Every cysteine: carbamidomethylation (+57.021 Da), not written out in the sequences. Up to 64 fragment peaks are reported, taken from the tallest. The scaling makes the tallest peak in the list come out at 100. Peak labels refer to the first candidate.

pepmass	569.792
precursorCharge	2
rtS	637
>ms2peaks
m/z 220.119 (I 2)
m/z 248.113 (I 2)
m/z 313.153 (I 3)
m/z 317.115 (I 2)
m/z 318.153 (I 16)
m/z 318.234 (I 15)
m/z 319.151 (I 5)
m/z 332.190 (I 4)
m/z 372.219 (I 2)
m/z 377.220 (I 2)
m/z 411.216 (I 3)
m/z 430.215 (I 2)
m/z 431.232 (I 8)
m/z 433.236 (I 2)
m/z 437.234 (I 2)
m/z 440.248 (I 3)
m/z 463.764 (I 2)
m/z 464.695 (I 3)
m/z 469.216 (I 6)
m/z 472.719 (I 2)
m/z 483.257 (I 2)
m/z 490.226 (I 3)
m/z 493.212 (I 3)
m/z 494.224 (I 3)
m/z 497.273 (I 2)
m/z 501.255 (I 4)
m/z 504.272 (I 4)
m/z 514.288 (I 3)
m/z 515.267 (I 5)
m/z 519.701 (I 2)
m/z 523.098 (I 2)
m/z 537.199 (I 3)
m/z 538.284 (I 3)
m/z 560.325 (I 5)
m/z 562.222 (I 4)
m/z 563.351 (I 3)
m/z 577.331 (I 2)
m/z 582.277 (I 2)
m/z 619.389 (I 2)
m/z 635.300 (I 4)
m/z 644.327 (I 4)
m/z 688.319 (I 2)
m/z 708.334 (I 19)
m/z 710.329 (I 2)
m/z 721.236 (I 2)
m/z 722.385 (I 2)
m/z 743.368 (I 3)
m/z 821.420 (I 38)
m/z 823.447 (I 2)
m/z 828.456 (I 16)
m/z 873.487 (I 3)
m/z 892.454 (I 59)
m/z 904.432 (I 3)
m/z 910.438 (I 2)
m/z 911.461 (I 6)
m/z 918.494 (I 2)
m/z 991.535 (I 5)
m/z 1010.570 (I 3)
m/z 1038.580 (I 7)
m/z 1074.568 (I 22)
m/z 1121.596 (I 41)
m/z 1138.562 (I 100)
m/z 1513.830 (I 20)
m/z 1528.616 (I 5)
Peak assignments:
332.19	y(4)
433.24	y(5)
504.27	y(6)
708.33	y(8)
821.42	y(9)
411.22	y(9)²⁺
892.45	y(10)
991.54	y(11)
318.15	b(3)
431.23	b(4)
635.30	b(6)
828.46	y(10)-CH4SO
688.32	b(7)-H2O
1138.56	prec
Proposed sequence: M[Oxidation]VALM[Oxidation]GATGAGK (strong, 90%)
Mods: oxidation on M1 and oxidation on M5
Calculated mass: 1137.5522 Da
Bonds covered: 7 of 11
Neutral mass: 1137.569 Da
Residues the ladder does not order: M5-G6, G9-K12

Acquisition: The specimen is from Phytophthora nicotianae. Sample details: material: zoospore cell body membrane fraction; time: zoospore stage; medium: V8 liquid medium, then 2% water agar for 7 days, zoospores released in water; extract: membrane-enriched (Mem-PER), SDS-PAGE gel band in-gel tryptic digest. The sample was digested using trypsin. What were the spectra measured on? timsTOF Pro.